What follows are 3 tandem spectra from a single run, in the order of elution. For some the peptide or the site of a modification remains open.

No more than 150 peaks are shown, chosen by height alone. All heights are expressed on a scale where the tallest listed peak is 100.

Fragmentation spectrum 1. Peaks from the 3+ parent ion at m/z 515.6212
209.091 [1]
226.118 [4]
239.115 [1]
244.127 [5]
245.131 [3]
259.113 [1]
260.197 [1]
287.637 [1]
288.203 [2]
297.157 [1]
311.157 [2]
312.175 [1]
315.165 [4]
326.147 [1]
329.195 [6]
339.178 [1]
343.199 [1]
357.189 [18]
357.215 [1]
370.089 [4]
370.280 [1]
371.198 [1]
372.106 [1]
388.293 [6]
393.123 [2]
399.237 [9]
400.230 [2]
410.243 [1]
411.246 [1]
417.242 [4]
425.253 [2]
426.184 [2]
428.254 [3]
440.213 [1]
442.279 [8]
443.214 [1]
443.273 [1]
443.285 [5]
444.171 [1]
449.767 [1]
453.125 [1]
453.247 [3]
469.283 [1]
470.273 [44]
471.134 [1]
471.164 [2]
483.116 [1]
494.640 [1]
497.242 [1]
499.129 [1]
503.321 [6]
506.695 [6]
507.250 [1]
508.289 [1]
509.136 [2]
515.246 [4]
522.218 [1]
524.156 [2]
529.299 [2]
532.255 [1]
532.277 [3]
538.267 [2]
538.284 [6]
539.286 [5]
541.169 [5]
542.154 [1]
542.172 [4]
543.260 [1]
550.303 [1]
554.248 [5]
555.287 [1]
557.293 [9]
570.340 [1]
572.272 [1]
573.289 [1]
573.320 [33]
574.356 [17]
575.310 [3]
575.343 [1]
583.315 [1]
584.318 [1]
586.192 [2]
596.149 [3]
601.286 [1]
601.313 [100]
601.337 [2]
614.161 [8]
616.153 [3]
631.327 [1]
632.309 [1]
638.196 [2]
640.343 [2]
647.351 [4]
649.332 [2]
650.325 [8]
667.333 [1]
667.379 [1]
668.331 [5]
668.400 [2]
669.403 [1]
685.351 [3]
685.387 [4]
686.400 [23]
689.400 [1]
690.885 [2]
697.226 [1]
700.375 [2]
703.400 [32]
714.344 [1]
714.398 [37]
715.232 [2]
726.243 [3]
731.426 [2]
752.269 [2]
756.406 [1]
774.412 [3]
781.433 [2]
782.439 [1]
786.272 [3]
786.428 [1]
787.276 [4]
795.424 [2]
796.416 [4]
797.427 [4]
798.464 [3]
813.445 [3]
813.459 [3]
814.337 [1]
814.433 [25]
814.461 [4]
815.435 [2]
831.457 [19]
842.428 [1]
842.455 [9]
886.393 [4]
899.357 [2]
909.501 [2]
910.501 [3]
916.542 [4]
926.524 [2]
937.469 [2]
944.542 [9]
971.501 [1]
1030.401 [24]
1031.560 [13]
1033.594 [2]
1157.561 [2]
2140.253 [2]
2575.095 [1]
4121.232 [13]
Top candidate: RAELMLQEADKIK
P(correct): 0.99
Ions assigned: int. DK (244.127), int. LM (245.131), y_2 (260.197), int. ADK (315.165), a_3 (329.195), b_3-H2O (339.178), y_6-H2O++ (343.199), b_3 (357.189), int. DKI (357.215), y_3-H2O (370.280), y_3 (388.293), int. ADKI (428.254), a_4 (442.279), a_4 13C (443.285), int. QEAD (444.171), b_4-NH3 (453.247), b_4 (470.273), y_4 (503.321), a_5 (573.320), y_5 (574.356), b_5 (601.313), y_6-H2O (685.387), a_6 (686.400), y_6 (703.400), b_6 (714.398), y_7-H2O (813.445), y_7-NH3 (814.433), a_7 (814.461), y_7-NH3 13C (815.435), y_7 (831.457), b_7 (842.455), y_8-H2O (926.524), y_8 (944.542), b_8 (971.501), b_10 (1157.561)

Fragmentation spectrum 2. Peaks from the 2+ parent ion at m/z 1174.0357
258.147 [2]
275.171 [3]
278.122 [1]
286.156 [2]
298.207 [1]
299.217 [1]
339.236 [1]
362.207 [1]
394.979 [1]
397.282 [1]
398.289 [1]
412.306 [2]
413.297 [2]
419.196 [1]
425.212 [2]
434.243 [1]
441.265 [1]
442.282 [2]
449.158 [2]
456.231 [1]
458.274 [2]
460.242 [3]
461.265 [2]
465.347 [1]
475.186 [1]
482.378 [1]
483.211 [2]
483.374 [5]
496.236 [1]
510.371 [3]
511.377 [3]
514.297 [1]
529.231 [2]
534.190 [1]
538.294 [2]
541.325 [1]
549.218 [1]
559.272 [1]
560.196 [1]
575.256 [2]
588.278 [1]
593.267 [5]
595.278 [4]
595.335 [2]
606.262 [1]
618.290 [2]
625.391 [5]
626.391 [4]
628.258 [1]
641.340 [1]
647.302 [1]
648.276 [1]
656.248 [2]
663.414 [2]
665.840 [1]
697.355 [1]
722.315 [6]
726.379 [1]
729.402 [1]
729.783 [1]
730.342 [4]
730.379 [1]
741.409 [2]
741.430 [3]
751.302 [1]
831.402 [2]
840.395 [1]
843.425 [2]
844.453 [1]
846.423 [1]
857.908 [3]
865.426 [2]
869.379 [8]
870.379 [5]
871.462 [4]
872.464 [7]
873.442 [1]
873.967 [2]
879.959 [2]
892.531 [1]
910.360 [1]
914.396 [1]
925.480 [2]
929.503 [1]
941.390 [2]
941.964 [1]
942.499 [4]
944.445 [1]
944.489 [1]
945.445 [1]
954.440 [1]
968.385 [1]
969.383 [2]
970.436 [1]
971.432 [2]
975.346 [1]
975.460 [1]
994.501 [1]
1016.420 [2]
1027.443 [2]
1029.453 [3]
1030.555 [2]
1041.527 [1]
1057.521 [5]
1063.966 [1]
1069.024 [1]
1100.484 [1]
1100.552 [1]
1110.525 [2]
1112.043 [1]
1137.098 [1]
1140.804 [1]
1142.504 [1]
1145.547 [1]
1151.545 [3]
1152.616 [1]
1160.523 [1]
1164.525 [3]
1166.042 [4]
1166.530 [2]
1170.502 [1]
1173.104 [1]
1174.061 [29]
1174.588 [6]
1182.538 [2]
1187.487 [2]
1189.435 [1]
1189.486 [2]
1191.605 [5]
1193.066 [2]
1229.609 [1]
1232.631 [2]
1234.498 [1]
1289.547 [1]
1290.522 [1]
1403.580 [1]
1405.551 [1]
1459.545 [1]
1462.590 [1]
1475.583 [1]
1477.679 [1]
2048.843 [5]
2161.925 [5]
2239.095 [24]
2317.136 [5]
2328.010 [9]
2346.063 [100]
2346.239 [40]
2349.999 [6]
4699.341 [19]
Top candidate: VAILVDDM[Oxidation]ADTC[Carbamidomethyl]GTFEC[Carbamidomethyl]ASQK
P(correct): 0.90
Ions assigned: y_2-NH3 (258.147), y_2 (275.171), y_3 (362.207), b_4 (397.282), y_5-H2O (575.256), y_5 (593.267), y_6 (722.315), y_7 (869.379), y_7 13C (870.379), b_8 (873.442), b_9 (944.489), y_8 (970.436), y_9 (1027.443), y_10 (1187.487), y_12 (1403.580)

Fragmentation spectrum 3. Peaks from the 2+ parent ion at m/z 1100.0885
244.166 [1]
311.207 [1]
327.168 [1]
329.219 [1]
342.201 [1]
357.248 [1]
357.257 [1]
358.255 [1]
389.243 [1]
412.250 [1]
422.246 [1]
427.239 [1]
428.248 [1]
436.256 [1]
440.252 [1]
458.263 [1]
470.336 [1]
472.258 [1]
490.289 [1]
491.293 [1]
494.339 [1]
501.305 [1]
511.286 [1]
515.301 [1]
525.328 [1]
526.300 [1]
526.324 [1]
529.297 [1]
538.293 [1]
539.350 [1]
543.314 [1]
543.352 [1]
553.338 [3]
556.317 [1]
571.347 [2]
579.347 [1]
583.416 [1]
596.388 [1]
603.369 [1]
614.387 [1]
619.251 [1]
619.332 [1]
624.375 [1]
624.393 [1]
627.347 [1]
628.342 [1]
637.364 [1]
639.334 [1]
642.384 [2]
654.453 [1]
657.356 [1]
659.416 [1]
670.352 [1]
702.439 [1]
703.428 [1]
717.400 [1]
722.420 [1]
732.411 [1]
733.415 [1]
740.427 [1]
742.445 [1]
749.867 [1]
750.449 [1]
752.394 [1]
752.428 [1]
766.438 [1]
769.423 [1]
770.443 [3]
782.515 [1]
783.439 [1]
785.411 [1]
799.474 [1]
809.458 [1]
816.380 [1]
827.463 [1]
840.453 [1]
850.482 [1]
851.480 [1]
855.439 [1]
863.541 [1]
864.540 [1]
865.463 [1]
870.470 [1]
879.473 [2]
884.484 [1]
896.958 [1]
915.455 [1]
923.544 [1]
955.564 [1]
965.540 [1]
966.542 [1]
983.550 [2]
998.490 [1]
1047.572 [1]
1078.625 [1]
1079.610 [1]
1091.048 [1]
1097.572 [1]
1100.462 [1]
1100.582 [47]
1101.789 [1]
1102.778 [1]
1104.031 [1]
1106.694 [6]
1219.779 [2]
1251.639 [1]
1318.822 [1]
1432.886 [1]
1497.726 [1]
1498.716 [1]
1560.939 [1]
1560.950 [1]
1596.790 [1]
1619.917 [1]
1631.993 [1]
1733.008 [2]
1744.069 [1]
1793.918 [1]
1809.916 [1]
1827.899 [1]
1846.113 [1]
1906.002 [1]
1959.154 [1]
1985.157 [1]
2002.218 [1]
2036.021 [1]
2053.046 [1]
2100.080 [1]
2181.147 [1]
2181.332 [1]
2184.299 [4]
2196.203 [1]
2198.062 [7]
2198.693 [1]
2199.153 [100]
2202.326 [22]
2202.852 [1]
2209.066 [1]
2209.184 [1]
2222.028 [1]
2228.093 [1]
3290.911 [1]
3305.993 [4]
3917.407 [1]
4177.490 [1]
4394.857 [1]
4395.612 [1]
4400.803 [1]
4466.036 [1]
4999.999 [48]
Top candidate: VRTDFLFPAGFMDVITIEK
P(correct): 0.60
Ions assigned: y_3 (389.243), b_4 (472.258), y_4 (490.289), y_4 13C (491.293), y_5 (603.369), y_6 (702.439), b_6 (732.411), b_6 13C (733.415), a_7 (851.480), b_15++ (855.439), b_7 (879.473), b_16-H2O++ (896.958), b_9 (1047.572), b_11 (1251.639), b_13 (1497.726), b_14 (1596.790), b_16-NH3 (1793.918), b_17-H2O (1906.002), b_18-NH3 (2036.021), b_18 (2053.046), y_18 (2100.080), precursor (2199.153)

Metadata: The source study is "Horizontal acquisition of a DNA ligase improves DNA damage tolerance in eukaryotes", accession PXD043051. Origin (species): Adineta vaga. Conditions of this sample: material: whole animal soluble protein extract. Peptides were produced with trypsin as the protease. Data acquired on timsTOF Pro.